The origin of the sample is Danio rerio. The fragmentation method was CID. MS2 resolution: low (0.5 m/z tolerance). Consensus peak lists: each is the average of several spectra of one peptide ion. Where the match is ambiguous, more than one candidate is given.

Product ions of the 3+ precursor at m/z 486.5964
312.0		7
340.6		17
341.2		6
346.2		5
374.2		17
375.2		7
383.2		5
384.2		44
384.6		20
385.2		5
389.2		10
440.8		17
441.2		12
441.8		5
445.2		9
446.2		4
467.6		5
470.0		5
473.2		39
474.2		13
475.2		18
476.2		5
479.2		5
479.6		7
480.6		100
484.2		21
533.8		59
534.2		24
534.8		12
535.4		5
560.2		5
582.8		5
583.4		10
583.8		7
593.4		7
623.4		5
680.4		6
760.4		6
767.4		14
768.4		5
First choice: EYVVSLSGPLTHR, confident
Modifications: none | Matched intensity: 65% | Bond coverage: 7 of 12 | Residues whose order the peaks leave open: E1-Y2, P9-R13
Fragment assignments: 340.6 -> y6++, 346.2 -> b6++, 374.2 -> b3-H2O, 384.2 -> y7++, 440.8 -> y8++, 473.2 -> b4-H2O, 474.2 -> b4-H2O 13C, 480.6 -> precursor-H2O+++, 484.2 -> y9++, 533.8 -> y10++, 583.4 -> y11++, 623.4 -> y5, 680.4 -> y6, 760.4 -> b7-H2O, 767.4 -> y7, 768.4 -> y7 13C